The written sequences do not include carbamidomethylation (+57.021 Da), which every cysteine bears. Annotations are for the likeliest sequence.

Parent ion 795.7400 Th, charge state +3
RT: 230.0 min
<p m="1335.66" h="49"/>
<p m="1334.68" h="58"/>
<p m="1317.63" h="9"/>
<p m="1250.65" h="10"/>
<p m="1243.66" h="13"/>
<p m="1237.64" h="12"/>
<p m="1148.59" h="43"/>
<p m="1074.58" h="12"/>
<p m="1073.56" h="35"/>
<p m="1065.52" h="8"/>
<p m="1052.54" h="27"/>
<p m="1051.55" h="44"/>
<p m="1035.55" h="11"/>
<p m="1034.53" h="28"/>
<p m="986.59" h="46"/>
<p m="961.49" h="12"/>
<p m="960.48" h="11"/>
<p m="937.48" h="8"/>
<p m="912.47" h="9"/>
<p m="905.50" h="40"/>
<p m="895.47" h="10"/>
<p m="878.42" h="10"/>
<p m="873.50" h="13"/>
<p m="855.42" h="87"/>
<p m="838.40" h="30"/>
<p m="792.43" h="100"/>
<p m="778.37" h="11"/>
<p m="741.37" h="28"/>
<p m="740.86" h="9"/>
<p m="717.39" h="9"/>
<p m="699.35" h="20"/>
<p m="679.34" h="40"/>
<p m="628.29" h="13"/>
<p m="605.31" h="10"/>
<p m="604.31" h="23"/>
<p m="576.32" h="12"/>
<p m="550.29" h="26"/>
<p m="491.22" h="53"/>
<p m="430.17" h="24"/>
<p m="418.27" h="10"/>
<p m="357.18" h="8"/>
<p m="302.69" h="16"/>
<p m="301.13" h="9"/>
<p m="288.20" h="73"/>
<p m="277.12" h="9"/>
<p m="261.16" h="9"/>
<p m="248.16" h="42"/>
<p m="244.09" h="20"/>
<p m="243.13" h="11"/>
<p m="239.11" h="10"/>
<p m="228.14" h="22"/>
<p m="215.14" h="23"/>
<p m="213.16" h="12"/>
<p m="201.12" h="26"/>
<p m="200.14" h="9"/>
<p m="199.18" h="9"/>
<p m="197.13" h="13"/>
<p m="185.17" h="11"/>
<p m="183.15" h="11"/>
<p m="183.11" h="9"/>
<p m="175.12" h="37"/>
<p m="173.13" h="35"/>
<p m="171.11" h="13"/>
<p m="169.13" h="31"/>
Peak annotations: 175.12 is y1, 288.20 is y2, 550.29 is y4, 679.34 is y5, 792.43 is y6, 905.50 is y7, 1034.53 is y8, 1148.59 is y9, 1334.68 is y10, 171.11 is b1, 628.29 is b5, 741.37 is b6, 855.42 is b7, 1051.55 is b9, 1237.64 is b10, 740.86 is b12(2+), 1317.63 is y10-NH3, 838.40 is b7-NH3, 169.13 is PV-CO internal, 197.13 is PV internal, 200.14 is LN-CO internal, 215.14 is EL-CO internal, 228.14 is LN internal, 243.13 is EL internal, 244.09 is NE internal, 277.12 is EF internal, 301.13 is WN internal, 357.18 is NEL internal, 430.17 is WNE internal
Best candidate: (ac)-KVDNELNPVWNEILEFDLR (confident)
PTMs: acetylation on the N-terminus
Precursor error: -1.3 ppm
Share of listed intensity explained: 58%
From protein: Myoferlin (MYOF, Q9NZM1)
Position in protein: 37-55
Species: Homo sapiens
Precursor neutral mass: 2384.198 Da

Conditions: Derived from Homo sapiens. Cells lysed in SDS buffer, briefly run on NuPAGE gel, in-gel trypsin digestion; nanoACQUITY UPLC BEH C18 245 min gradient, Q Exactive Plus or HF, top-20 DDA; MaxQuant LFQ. Proteolytic enzyme: trypsin. Fragmentation technique: HCD.